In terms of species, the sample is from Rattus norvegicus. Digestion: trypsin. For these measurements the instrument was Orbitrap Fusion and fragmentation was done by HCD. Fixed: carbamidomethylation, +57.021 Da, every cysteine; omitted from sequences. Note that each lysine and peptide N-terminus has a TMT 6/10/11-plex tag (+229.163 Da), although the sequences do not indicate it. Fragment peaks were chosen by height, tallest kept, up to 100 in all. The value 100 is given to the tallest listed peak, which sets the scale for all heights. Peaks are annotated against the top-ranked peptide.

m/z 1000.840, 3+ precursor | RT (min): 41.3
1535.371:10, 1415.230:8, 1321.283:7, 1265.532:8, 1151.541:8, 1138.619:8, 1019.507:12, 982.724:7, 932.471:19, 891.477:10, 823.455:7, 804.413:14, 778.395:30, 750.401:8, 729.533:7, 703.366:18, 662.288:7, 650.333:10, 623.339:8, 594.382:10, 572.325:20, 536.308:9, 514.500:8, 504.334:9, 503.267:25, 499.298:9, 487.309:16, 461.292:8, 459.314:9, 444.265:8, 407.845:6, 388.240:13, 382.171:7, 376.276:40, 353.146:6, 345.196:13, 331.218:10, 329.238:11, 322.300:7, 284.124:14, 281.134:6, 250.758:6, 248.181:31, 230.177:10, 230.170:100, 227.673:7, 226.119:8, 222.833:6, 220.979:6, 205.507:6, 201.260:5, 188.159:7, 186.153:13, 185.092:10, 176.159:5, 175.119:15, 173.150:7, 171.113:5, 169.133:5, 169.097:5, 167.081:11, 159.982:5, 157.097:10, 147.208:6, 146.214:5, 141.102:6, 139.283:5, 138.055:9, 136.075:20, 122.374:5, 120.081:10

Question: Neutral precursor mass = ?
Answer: 2999.498 Da = 3 × (m/z − 1.00728).

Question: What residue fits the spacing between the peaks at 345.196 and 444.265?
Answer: The peaks are 99.069 apart, matching valine (V) with residue mass 99.068.

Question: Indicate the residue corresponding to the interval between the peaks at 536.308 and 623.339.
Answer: The observed gap, 87.031, agrees with the residue mass of serine (S), 87.032.

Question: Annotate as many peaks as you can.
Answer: 136.08: imm Y | 230.17: tag ion | 284.12: int PGE | 345.20: b(1) | 376.28: y(1) | 444.27: b(2) | 536.31: y(2) | 572.33: b(3) | 623.34: y(3) | 703.37: b(4) | 804.41: b(5) | 823.46: y(5) | 932.47: b(6) | 1019.51: b(7)

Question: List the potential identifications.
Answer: DVQMTQSPSYLAASPGESVSISCK (secure, 99%)

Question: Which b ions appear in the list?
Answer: b1, b2, b3, b4, b5, b6 and b7.

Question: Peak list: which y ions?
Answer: y1, y2, y3 and y5.

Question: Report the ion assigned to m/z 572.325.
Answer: The peak at m/z 572.325 comes from b(3), that is, the first 3 residues (DVQ), charge 1+.

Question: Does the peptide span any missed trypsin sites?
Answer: None were missed.